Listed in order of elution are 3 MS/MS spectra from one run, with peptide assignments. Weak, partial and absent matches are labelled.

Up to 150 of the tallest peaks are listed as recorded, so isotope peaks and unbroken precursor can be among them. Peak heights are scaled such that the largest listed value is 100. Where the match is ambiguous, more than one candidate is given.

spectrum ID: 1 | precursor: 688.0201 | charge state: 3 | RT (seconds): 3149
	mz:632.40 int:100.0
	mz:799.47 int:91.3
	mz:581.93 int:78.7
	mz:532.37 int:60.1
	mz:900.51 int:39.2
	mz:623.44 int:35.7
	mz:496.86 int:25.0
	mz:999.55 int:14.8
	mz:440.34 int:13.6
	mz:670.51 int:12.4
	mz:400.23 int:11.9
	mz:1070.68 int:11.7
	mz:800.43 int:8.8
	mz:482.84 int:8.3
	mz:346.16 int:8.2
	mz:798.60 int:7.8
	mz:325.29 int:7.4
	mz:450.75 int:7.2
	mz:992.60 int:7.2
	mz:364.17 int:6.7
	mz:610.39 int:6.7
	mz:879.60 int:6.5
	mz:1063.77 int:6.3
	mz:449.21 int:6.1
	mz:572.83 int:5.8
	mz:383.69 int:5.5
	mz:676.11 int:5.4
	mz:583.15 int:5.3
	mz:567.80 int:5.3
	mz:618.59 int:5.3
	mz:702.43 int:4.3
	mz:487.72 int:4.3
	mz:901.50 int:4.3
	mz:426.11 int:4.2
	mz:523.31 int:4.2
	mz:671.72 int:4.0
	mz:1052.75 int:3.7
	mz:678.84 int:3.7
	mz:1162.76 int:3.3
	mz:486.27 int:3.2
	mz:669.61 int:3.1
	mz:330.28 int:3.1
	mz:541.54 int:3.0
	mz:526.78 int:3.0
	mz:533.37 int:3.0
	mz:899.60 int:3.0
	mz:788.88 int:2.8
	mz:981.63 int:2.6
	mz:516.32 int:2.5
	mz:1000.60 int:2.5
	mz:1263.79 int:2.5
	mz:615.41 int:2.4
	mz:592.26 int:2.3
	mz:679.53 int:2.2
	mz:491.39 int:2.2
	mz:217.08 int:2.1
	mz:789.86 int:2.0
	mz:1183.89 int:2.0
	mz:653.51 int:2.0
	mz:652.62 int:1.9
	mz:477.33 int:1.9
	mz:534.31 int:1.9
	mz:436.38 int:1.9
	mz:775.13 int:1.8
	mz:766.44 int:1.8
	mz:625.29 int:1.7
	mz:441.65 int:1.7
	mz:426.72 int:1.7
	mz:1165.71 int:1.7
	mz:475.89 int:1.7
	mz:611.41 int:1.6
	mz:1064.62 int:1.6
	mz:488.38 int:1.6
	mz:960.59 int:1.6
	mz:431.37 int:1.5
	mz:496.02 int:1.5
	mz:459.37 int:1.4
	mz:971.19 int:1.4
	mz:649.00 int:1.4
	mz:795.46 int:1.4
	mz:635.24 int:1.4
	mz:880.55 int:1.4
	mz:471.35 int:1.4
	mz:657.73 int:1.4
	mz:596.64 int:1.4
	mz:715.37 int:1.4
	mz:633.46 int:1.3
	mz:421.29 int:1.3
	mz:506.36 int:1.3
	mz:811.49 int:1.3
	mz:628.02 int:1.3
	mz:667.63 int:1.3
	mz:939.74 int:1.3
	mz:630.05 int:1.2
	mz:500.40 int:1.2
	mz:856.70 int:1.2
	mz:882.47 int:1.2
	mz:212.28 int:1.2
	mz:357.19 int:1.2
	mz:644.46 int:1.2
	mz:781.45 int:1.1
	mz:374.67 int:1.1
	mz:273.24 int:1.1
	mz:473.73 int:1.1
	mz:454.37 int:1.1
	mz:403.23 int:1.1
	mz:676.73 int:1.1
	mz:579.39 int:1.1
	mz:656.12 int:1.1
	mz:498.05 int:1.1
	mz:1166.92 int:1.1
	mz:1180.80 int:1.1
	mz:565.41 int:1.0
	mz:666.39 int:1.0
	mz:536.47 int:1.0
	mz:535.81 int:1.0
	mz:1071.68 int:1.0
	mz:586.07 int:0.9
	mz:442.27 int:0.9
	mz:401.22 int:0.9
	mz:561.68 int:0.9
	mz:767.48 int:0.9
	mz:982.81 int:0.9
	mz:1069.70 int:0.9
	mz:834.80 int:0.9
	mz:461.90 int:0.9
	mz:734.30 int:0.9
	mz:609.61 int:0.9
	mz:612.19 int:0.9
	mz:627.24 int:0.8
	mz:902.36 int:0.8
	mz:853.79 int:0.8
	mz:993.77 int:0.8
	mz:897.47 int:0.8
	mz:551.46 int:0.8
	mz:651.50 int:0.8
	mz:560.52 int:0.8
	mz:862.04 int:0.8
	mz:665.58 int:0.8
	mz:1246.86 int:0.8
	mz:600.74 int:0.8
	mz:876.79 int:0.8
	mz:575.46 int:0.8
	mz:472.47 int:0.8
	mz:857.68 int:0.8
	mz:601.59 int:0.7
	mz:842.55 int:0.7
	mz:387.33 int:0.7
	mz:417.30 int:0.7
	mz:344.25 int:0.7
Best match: none found

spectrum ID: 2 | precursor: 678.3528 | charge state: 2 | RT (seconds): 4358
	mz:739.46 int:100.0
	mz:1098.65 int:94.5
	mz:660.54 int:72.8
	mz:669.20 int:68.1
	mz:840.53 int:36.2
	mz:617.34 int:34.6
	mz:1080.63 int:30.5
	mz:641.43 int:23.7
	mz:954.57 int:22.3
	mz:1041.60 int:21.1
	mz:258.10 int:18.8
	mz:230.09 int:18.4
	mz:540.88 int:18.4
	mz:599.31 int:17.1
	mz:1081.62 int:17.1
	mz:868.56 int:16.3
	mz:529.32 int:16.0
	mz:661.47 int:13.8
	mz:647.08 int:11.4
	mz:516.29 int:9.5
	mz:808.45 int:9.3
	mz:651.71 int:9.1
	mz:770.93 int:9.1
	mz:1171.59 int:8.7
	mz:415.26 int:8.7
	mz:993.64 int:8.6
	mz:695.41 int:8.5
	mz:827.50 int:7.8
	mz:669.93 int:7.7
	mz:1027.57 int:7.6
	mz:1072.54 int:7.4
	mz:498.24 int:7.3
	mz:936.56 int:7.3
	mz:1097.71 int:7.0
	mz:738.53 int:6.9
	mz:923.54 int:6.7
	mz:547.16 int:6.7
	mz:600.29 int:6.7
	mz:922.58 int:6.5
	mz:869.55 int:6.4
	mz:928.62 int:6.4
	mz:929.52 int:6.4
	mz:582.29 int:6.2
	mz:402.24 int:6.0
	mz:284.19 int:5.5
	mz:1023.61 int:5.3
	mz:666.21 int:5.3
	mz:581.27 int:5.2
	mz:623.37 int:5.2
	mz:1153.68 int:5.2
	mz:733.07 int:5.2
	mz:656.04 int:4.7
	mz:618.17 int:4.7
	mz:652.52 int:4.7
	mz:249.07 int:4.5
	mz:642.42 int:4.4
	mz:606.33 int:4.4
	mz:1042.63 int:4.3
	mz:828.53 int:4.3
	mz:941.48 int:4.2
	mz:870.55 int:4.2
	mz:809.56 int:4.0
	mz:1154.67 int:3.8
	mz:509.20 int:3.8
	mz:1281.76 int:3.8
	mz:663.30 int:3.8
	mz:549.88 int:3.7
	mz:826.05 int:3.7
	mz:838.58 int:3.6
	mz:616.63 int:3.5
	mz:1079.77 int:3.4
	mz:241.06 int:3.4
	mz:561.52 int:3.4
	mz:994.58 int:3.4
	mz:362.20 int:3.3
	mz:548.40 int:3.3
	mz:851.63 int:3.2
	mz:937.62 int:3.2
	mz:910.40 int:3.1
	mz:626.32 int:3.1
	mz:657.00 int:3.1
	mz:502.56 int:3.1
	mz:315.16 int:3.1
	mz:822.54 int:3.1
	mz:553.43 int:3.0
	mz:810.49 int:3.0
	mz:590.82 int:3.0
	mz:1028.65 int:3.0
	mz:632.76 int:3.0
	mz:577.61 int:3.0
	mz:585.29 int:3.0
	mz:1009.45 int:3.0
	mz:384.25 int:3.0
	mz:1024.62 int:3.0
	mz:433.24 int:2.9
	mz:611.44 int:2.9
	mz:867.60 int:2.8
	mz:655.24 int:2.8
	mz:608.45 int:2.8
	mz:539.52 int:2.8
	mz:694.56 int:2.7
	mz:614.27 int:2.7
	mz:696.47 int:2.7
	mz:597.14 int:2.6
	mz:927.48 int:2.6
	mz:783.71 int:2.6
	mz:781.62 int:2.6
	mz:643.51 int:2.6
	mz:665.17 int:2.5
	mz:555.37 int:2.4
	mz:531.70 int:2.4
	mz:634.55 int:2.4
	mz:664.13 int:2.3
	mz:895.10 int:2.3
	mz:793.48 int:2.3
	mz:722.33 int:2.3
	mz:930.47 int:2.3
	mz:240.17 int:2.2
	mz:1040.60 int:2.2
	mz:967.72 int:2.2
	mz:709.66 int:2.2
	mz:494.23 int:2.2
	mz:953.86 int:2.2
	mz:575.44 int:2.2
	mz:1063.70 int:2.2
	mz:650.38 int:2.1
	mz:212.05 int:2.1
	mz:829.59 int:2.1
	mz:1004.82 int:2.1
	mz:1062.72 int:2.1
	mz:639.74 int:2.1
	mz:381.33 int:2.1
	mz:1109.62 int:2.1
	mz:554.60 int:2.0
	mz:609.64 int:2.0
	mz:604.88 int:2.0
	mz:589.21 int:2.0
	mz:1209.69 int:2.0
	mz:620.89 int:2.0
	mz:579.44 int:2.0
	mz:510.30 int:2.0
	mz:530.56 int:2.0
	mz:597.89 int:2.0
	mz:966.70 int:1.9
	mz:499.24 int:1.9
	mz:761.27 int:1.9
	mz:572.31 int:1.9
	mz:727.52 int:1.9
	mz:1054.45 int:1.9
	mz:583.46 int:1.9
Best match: no confident match

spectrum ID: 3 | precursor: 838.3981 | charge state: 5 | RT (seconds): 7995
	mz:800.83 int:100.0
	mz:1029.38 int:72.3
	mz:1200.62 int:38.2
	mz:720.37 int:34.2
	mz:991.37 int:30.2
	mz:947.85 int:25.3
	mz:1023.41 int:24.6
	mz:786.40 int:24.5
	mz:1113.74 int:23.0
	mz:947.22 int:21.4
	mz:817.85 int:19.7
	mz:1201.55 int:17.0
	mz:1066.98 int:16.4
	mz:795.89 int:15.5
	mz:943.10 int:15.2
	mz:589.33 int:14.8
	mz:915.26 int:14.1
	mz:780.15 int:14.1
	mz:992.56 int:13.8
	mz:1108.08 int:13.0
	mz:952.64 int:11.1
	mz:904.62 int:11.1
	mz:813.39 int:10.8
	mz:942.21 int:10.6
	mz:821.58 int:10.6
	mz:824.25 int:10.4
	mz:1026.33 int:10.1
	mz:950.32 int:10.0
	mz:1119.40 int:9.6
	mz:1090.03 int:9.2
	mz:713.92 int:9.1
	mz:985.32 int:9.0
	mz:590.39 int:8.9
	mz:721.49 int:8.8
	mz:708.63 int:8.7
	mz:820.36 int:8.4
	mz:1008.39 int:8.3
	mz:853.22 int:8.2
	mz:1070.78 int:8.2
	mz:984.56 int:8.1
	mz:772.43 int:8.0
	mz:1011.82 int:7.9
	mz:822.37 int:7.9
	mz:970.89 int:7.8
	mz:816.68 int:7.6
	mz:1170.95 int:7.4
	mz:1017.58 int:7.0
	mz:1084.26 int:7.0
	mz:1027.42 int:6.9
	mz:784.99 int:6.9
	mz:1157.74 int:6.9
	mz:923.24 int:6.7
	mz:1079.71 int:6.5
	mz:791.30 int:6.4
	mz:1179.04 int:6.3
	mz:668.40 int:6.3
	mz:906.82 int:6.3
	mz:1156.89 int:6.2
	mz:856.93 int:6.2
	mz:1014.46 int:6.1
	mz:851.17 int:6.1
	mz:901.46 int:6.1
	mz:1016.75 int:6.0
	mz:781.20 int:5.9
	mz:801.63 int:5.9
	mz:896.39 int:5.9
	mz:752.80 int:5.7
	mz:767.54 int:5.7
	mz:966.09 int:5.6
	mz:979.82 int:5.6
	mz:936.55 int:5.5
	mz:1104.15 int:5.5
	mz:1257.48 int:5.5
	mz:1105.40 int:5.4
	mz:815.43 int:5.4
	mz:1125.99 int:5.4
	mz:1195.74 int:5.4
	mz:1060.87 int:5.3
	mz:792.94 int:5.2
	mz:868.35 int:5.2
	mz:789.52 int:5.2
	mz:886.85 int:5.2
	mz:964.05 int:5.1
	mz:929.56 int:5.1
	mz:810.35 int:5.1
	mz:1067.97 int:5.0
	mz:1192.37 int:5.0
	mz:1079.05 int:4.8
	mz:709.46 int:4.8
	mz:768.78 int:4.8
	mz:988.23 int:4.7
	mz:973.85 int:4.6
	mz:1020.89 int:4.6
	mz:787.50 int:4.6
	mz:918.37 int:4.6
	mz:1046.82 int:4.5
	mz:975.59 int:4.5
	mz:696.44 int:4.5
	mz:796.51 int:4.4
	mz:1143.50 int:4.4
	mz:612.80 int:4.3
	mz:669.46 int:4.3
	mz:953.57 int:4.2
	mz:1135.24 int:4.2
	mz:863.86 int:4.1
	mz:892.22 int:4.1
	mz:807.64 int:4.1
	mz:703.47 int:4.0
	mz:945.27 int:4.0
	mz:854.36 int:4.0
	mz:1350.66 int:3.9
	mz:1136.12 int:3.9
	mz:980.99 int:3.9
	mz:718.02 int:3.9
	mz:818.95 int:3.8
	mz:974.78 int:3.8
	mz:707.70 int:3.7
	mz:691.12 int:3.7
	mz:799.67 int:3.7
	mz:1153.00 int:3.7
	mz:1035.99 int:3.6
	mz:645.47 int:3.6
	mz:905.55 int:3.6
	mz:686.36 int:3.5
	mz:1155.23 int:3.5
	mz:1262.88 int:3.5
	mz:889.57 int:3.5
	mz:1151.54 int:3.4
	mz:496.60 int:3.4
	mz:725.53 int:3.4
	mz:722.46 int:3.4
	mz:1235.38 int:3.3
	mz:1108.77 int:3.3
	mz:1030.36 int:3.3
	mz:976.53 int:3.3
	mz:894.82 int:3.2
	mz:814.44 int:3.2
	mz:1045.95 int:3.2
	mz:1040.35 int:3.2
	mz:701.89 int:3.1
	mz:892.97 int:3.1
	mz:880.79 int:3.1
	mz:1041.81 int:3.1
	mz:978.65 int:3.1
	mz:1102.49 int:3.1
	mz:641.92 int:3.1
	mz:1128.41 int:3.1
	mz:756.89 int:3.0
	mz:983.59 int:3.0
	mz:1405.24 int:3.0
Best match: QMQGEEIAEEDLQKAQEQAQAIEKDENISALMNAEQK (strong)
Ions assigned: 589.33 [y5], 720.37 [y6], 721.49 [y6 M+1], 795.89 [y14²⁺], 904.62 [y8], 905.55 [y8 M+1], 915.26 [b16²⁺], 952.64 [y17²⁺], 991.37 [y9], 992.56 [y9 M+1], 1200.62 [b32³⁺ or y11-H2O]

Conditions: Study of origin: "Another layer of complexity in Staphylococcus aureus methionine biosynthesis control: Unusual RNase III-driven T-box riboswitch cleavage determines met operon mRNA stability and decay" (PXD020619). The biological source of the sample is Staphylococcus aureus subsp. aureus str. Newman. Proteolytic enzyme: trypsin. Peptides were fragmented with CID. MS2 resolution: low (0.5 m/z tolerance).